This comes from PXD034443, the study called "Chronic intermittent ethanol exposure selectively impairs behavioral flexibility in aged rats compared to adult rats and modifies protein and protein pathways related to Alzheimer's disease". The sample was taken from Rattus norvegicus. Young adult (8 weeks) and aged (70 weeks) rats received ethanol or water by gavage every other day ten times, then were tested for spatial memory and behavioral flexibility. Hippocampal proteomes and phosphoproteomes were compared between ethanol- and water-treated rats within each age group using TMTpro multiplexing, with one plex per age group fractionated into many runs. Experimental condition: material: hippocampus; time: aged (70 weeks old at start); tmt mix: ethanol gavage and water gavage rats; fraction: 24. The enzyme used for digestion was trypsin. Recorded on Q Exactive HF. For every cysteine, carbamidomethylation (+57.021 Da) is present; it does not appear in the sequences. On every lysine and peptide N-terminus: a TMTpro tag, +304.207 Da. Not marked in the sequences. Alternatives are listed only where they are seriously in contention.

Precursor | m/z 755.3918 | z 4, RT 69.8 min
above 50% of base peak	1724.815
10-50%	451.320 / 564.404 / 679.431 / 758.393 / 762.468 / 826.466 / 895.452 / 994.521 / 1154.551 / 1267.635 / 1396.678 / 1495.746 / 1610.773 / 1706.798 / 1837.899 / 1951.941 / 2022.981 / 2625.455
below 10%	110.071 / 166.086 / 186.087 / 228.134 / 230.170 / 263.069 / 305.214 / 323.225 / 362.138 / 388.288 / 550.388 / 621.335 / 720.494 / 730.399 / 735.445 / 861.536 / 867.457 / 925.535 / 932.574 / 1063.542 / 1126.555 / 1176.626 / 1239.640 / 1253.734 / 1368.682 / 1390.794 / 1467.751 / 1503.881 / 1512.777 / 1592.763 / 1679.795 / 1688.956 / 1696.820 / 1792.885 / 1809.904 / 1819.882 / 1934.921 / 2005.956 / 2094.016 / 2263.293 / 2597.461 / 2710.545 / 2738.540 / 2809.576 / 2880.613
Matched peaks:
m/z 451.320: y1
m/z 564.404: y2
m/z 679.431: y3
m/z 826.466: y4
m/z 925.535: y5
m/z 621.335: b4
m/z 758.393: b5
m/z 895.452: b6
m/z 994.521: b7
m/z 1154.551: b8
m/z 1267.635: b9
m/z 1396.678: b10
m/z 1495.746: b11
m/z 1610.773: b12
m/z 1724.815: b13
m/z 1837.899: b14
m/z 1951.941: b15
m/z 2022.981: b16
m/z 2094.016: b17
m/z 762.468: y4-CH4SO
m/z 861.536: y5-CH4SO
m/z 932.574: y6-CH4SO
m/z 867.457: y13-H2O^2+
m/z 1592.763: b12-H2O
m/z 1706.798: b13-H2O
m/z 1819.882: b14-H2O
m/z 1934.921: b15-NH3
m/z 2005.956: b16-NH3
m/z 730.399: a5
m/z 1126.555: a8
m/z 1239.640: a9
m/z 1368.682: a10
m/z 1467.751: a11
m/z 1696.820: a13
m/z 1809.904: a14
m/z 186.087: internal NA
m/z 228.134: internal NI
m/z 263.069: internal M[+15.9949]D
m/z 362.138: internal VM[+15.9949]D
m/z 110.071: Imm-H
m/z 305.214: whole tag
Proposed sequence: AGGMHHVCIEVDNINAAVM[+15.9949]DLK
Confidence: 0.99
Mods: oxidation on M19
Elemental formula: C116[13C]14H214N32[15N]4O39S3
Precursor error: -0.0 ppm
Intensity explained: 86%
Bonds covered: 18 of 21
Protein match: Methylmalonyl CoA epimerase (Mcee, A0A8I6AMQ5)
Protein positions: 179-200
Order not shown by the fragments: A1-M4